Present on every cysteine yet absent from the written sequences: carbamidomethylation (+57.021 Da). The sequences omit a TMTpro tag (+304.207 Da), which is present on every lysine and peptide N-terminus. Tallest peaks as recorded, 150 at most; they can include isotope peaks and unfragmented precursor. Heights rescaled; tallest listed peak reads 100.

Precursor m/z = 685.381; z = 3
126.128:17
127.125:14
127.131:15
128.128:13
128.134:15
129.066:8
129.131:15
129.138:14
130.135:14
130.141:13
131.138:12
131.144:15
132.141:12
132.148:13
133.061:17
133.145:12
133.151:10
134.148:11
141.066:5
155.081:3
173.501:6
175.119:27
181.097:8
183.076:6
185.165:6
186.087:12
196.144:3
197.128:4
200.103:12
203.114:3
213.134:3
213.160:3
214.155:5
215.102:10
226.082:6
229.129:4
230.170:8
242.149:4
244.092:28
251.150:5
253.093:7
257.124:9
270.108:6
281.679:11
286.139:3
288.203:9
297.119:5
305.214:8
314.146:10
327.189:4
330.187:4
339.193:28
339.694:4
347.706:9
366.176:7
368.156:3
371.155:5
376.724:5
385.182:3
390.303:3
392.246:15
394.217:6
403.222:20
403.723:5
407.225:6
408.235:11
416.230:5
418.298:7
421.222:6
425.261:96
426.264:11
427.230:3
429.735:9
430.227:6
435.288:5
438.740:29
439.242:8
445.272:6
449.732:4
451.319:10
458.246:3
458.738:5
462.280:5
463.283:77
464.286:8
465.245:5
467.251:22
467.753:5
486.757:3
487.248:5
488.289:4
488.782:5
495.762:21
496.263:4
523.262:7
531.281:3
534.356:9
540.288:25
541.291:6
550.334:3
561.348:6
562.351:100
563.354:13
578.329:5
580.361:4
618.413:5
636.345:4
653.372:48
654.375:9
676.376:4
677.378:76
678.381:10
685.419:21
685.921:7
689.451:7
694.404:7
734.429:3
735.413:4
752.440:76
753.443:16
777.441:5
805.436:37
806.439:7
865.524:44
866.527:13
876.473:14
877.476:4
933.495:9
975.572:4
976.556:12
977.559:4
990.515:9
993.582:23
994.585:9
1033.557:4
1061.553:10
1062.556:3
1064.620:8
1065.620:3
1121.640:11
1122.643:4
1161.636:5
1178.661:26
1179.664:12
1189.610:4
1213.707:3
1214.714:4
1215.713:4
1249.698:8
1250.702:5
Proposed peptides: {"SAVDQAGGAQIVIDHLR": "secure, 99%"}
Modified residues: only the fixed ones | Elemental formula: C82[13C]7H149N25[15N]2O28 | Monoisotopic mass: 2053.1241 Da | Bonds covered: 16 of 16 | Protein match: Rap1 GTPase-GDP dissociation stimulator 1 (Rap1gds1, A0A0G2K1D2) | Position in protein: 125-141 | Taxon: Rattus norvegicus
Peak annotations: 562.351 -> b3, 425.261 -> y3, 463.283 -> b2, 677.378 -> b4, 752.440 -> y6, 653.372 -> y5, 865.524 -> y7, 805.436 -> b5, 244.092 -> DQ internal, 175.119 -> y1, 1178.661 -> y11, 540.288 -> y4, 993.582 -> y8, 126.128 -> reporter, 753.443 -> y6 isotope, 392.246 -> b1, 131.144 -> reporter, 129.131 -> reporter, 127.131 -> reporter, 128.134 -> reporter, 127.125 -> reporter, 130.135 -> reporter, 876.473 -> b6, 129.138 -> reporter, 563.354 -> b3 isotope, 128.128 -> reporter, 132.148 -> reporter, 130.141 -> reporter, 866.527 -> y7 isotope, 200.103 -> QA internal, 976.556 -> y8-NH3, 131.138 -> reporter, 133.145 -> reporter, 132.141 -> reporter, 1179.664 -> y11 isotope, 186.087 -> AGG internal, 1121.640 -> y10, 426.264 -> y3 isotope, 408.235 -> y3-NH3, 134.148 -> reporter, 1061.553 -> b9, 215.102 -> VD internal, 678.381 -> b4 isotope, 133.151 -> reporter, 314.146 -> QAGG internal, 994.585 -> y8 isotope, 288.203 -> y2, 933.495 -> b7, 654.375 -> y5 isotope, 257.124 -> QAG internal, 534.356 -> a3, 990.515 -> b8, 1249.698 -> y12, 464.286 -> b2 isotope, 305.214 -> cleaved tag, 129.066 -> AG internal, 1064.620 -> y9, 366.176 -> IDH internal, 523.262 -> y4-NH3, 806.439 -> b5 isotope, 253.093 -> DH internal, 185.165 -> IV-CO internal, 445.272 -> b2-H2O, 541.291 -> y4 isotope, 1161.636 -> y11-NH3, 435.288 -> a2, 777.441 -> a5, 251.150 -> HL internal, 214.155 -> QI-CO internal, 1250.702 -> y12 isotope, 376.724 -> y6^2, 465.245 -> VIDH internal, 488.782 -> y8-NH3^2, 327.189 -> y5^2, 735.413 -> y6-NH3, 488.289 -> y8-H2O^2, 975.572 -> y8-H2O, 977.559 -> y8-NH3 isotope, 1122.643 -> y10 isotope, 636.345 -> y5-NH3, 1189.610 -> b10, 1033.557 -> a9, 242.149 -> QI internal, 877.476 -> b6 isotope, 213.160 -> IV internal, 1062.556 -> b9 isotope, 734.429 -> y6-H2O, 286.139 -> AVD internal, 1065.620 -> y9 isotope, 213.134 -> y3^2

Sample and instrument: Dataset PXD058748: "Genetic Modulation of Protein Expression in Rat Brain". Source organism: Rattus norvegicus. Recorded for this sample: material: whole brain. Protein digestion was performed with trypsin. Run on Orbitrap Fusion, fragmented with HCD.